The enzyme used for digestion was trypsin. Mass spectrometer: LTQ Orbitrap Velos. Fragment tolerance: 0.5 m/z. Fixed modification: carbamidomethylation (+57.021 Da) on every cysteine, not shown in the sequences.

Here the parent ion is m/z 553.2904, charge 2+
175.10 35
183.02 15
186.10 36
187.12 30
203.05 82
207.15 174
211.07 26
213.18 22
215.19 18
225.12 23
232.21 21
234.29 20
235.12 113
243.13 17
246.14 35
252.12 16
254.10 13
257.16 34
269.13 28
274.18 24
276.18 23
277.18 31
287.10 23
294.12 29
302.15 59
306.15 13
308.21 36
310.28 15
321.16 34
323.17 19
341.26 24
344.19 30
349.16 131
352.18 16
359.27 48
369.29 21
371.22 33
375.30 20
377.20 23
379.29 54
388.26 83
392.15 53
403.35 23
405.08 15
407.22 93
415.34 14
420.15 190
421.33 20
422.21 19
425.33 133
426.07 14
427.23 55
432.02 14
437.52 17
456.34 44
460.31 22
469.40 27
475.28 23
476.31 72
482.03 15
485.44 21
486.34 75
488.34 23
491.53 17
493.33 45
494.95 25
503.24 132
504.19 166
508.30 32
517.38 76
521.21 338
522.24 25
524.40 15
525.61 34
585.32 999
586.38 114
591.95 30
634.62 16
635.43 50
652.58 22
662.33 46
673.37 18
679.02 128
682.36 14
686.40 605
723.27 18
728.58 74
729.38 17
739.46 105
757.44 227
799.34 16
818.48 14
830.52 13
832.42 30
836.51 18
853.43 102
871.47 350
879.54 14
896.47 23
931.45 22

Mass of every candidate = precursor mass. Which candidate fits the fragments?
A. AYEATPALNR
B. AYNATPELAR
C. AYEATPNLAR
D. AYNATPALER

AYNATPELAR, listed as B.

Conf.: 0.99
Identified fragments:
175.10,y1
207.15,a2
235.12,b2
246.14,y2
321.16,a3
341.26,y3-H2O
349.16,b3
359.27,y3
392.15,a4
420.15,b4
421.33,b4 M+1
488.34,y4
503.24,b5-H2O
504.19,b5-NH3
521.21,b5
522.24,b5 M+1
585.32,y5
586.38,y5 M+1
686.40,y6
739.46,y7-H2O
757.44,y7
832.42,a8
853.43,y8-H2O
871.47,y8
931.45,b9